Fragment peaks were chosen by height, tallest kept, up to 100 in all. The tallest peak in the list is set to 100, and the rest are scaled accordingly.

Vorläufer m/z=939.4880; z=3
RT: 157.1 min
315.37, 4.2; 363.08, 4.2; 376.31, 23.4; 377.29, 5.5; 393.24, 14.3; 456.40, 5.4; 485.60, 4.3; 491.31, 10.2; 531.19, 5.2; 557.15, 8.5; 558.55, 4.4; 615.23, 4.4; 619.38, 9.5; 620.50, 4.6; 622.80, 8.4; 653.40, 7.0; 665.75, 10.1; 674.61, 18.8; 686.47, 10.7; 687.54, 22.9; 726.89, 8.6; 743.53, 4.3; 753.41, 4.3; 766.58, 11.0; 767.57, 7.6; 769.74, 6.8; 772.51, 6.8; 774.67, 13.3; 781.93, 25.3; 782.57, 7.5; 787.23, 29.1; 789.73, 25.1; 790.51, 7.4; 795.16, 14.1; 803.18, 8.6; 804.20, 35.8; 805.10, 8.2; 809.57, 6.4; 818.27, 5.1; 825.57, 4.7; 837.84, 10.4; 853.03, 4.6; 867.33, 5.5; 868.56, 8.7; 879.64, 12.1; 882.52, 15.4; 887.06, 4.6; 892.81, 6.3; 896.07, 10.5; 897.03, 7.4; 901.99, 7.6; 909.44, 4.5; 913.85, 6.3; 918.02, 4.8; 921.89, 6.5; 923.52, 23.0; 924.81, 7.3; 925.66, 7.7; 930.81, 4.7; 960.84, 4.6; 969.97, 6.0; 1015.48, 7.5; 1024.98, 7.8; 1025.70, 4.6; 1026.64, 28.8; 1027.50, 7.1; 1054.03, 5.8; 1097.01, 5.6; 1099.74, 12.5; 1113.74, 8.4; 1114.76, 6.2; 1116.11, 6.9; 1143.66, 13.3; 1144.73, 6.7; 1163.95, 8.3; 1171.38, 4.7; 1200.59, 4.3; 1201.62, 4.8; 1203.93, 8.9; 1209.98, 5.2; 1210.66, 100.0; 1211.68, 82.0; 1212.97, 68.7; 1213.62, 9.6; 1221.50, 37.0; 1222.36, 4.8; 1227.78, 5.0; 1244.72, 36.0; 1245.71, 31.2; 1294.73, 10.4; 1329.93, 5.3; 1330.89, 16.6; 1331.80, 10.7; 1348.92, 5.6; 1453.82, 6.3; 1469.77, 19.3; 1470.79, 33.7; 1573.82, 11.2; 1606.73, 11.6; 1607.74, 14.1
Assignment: (tmt)-YPYQSFQTPQHPSFLFQDK(tmt) (99%)
Mods: a TMT 6/10/11-plex tag on the N-terminus and a TMT 6/10/11-plex tag on K19 | Molecular formula: C128[13C]8H192N28[15N]2O35 | Error: +1.6 ppm | Intensity explained: 57% | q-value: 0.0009 | Source protein: Galectin-3-binding protein (LGALS3BP, Q08380) | Position in protein: 456-474 | Peptide ends: one end was not made by the enzyme
Annotation:
376.31	y1
377.29	y1 M+1
393.24	b1
491.31	y2
619.38	y3
620.50	y3 M+1
653.40	b3
674.61	y9++
753.41	a4
766.58	y4
787.23	y11++
795.16	b11-H2O++
804.20	b11++
837.84	y12++
868.56	b5
879.64	y5
896.07	b13++
1015.48	b6
1026.64	y6
1027.50	y6 M+1
1099.74	b16++
1113.74	y7
1114.76	y7 M+1
1143.66	b7
1144.73	b7 M+1
1163.95	b17++ or y17++
1210.66	y8
1211.68	y8 M+1
1212.97	y18++
1221.50	b18++
1244.72	b8
1245.71	b8 M+1
1469.77	b10
1606.73	b11
1607.74	b11 M+1

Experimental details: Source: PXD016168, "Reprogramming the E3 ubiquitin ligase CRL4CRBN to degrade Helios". Source organism: Homo sapiens. Experimental condition: run type: fraction series; strain: Jurkat; material: cells; health: T-cell acute lymphoblastic leukemia cell line; time: 4 hours; tmt channels: vehicle (DMSO) x3, ALV1 1 µM, ALV2 1 µM; fraction: 22. Proteins were proteolysed with trypsin. Spectra from Orbitrap Fusion Lumos, fragmentation method CID. Fragment masses are of low resolution, good to about 0.5 m/z.